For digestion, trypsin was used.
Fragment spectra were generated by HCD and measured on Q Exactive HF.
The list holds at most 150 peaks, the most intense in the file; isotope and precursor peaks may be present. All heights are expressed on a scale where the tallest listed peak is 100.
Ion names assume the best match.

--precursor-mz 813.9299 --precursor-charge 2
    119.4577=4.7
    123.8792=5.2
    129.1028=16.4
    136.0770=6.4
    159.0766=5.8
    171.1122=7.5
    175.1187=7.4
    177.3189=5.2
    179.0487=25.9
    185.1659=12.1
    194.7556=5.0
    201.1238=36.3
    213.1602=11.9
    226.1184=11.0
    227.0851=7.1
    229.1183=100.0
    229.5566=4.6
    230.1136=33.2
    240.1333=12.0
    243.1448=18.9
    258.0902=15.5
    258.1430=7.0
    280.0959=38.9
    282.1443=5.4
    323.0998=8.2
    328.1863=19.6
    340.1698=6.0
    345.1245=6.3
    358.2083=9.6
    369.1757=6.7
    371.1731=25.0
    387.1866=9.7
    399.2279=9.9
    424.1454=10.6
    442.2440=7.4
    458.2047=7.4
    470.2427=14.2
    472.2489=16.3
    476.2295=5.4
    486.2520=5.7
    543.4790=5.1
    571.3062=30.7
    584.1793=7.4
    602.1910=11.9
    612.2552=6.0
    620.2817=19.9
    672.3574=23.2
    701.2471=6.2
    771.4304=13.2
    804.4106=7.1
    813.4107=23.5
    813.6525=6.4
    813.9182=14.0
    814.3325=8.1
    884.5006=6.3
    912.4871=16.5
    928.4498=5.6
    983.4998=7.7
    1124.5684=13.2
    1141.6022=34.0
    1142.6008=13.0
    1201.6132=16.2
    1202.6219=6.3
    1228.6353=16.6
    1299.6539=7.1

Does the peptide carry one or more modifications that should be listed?
Yes. The peptide carries the following: carbamidomethylation on C7.

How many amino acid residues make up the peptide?
The peptide has 15 residues.

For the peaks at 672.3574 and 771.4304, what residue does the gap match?
The observed gap, 99.0730, agrees with the residue mass of valine (V), 99.0684.

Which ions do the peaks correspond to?
230.1136 = y(2) | 358.2083 = y(3) | 472.2489 = y(4) | 672.3574 = y(6) | 771.4304 = y(7) | 1141.6022 = y(10) | 571.3062 = y(10)++ | 1228.6353 = y(11) | 1299.6539 = y(12) | 229.1183 = b(2) | 328.1863 = b(3) | 399.2279 = b(4) | 486.2520 = b(5) | 1124.5684 = y(10)-NH3 | 201.1238 = a(2) | 159.0766 = int. AS | 171.1122 = int. VA | 185.1659 = int. LV-CO | 213.1602 = int. LV | 240.1333 = int. VAS-H2O | 243.1448 = int. NK | 258.0902 = int. PC[+57.0215] | 258.1430 = int. VAS | 345.1245 = int. SPC[+57.0215] | 371.1731 = int. PC[+57.0215]L | 387.1866 = int. EVAS | 458.2047 = int. SPC[+57.0215]L | 470.2427 = int. PC[+57.0215]LV | 1142.6008 = y(10) isotope

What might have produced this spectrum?
VEVASPC[+57.0215]LVTVNKPN
Assignment confidence: 99%
Close rivals: n/a

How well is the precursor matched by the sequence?
The m/z should be 813.9296 in theory, so the error is +0.3 ppm.